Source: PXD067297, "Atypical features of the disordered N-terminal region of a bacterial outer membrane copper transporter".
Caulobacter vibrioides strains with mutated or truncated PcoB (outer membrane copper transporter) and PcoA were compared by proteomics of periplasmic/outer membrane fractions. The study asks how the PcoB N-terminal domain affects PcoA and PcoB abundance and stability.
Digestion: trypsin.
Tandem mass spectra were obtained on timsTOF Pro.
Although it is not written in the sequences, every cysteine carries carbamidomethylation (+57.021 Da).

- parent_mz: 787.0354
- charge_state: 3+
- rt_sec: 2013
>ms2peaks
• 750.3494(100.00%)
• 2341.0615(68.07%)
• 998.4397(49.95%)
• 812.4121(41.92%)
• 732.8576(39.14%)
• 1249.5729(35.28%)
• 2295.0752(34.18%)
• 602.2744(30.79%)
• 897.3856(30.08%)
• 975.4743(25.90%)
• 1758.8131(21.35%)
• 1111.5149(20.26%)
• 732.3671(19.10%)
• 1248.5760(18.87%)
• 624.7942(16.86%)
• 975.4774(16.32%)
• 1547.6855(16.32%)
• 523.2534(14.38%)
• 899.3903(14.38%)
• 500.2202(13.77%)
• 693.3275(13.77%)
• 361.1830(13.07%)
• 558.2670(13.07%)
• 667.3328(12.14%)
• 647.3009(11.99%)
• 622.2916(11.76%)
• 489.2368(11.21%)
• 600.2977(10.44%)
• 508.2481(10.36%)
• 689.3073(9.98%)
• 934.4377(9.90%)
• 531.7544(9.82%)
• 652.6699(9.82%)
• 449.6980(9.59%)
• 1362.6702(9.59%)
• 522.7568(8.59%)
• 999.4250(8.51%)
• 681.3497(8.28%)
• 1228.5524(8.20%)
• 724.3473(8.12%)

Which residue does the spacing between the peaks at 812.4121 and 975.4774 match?
It works out to 163.0653, which fits tyrosine (Y) (residue mass 163.0633).

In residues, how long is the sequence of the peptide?
It contains 22 residues.

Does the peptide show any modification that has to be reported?
Yes, report oxidation on M15.

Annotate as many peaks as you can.
750.3494 is y7; 998.4397 is y9; 812.4121 is b8; 602.2744 is b6; 897.3856 is y8; 1111.5149 is y10; 1248.5760 is b12; 624.7942 is b12^2; 975.4774 is b9; 1547.6855 is y14; 523.2534 is b10-NH3^2; 693.3275 is y6; 361.1830 is y3; 558.2670 is b11-H2O^2; 647.3009 is int. PIYSAD; 622.2916 is y5; 508.2481 is y4; 934.4377 is y9-CH4SO; 531.7544 is b10^2; 522.7568 is b10-H2O^2

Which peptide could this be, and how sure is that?
TDKGEAPIYSADLTM[Oxidation]GANFADR
P(correct): 99%
Alternative assignments: nothing close

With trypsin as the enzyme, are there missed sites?
Missed cleavage count: 1; located after K3.

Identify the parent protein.
TonB-dependent receptor (CCNA_02910, A0A0H3CBS1), residues 184 to 205.

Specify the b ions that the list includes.
b6, b8, b9, b10 and b12.